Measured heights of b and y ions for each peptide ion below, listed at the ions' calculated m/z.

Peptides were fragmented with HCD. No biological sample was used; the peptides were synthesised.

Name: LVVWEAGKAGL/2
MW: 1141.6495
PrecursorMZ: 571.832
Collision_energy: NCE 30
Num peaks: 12
213.160 999 b2
312.228 250 b3
388.255 100 y4
416.222 120 y8++
445.277 250 y5
465.756 80 y9++
498.307 60 b4
516.314 519 y6
627.350 200 b5
645.357 629 y7
831.436 749 y8
930.504 380 y9

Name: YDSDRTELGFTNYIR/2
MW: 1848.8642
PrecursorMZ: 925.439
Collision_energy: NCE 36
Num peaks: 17
175.119 559 y1
279.098 170 b2
451.266 70 y3
565.309 70 y4
637.258 130 b5
666.357 90 y5
685.365 589 y11++
786.394 999 y13++
867.348 130 b7
870.447 390 y7
983.531 260 y8
1037.453 100 b9
1112.573 220 y9
1184.522 110 b10
1213.621 280 y10
1285.570 90 b11
1399.612 120 b12

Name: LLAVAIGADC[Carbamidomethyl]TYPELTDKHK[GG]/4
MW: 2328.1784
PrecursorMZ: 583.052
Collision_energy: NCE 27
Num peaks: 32
227.175 280 b2
261.156 370 y1
298.213 200 b3
397.281 110 b4
398.215 70 y2
415.547 50 y9+++
468.318 400 b5
502.573 140 y11+++
526.310 90 y3
540.916 80 y12+++
541.285 999 y8++
564.595 50 y13+++
581.402 140 b6
621.297 70 y15+++
622.817 519 y9++
638.424 170 b7
641.337 40 y4
644.976 30 y16+++
709.461 50 b8
739.372 80 y19+++
742.384 100 y5
753.356 490 y11++
810.870 559 y12++
824.488 30 b9
846.388 120 y13++
855.468 80 y6
874.899 589 y14++
931.441 100 y15++
966.960 130 y16++
984.511 50 y7
1081.564 330 y8
1244.627 40 y9